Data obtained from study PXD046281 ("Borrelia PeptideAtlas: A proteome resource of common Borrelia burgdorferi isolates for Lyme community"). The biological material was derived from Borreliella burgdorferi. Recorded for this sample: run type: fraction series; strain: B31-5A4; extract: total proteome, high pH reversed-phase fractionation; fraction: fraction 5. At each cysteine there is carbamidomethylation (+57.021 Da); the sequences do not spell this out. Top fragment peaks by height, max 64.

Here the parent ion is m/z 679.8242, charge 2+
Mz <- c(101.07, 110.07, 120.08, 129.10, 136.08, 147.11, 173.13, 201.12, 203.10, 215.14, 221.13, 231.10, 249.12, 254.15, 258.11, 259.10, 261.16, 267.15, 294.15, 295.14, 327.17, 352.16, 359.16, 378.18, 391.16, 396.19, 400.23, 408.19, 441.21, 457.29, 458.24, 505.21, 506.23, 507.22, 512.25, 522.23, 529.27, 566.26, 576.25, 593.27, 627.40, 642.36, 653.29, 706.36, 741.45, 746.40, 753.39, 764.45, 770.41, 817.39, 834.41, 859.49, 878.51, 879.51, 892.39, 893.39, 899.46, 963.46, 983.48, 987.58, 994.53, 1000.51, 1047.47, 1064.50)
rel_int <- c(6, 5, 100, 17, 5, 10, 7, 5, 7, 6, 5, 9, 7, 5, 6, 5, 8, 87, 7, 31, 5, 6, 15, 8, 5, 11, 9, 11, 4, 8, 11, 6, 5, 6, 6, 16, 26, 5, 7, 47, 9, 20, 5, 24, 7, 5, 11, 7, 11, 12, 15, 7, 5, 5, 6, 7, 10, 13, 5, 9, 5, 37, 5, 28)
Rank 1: FFTEQIANNM[+15.9949]K [99%]
Modifications: oxidation on M10
Calculated monoisotopic mass: 1357.6336 Da
Measured neutral mass: 1357.634 Da
Stretches of unproven order: none
Annotated peaks: y1 +K (147.11) | y2 +M[+15.9949] (294.15) | y3 +N (408.19) | y4 +N (522.23) | y5 +A (593.27) | y6 +I (706.36) | y7 +Q (834.41) | y8 +E (963.46) | y9 +T (1064.50) | b2 +FF (295.14) | b3 +T (396.19) | b5 +EQ (653.29) | y1-18 (129.10) | y3-17 (391.16) | y4-64 (458.24) | y4-17 (505.21) | y5-64 (529.27) | y5-17 (576.25) | y6-64 (642.36) | y7-64 (770.41) | y7-17 (817.39) | y8-64 (899.46) | y9-64 (1000.51) | b3-18 (378.18) | b4-18 (507.22) | a2 (267.15) | TE-28 internal (203.10) | FT-28 internal (221.13) | TE internal (231.10) | FT internal (249.12) | EQ internal (258.11) | TEQ internal (359.16) | FTEQ internal (506.23) | imm(Q) (101.07) | imm(F) (120.08)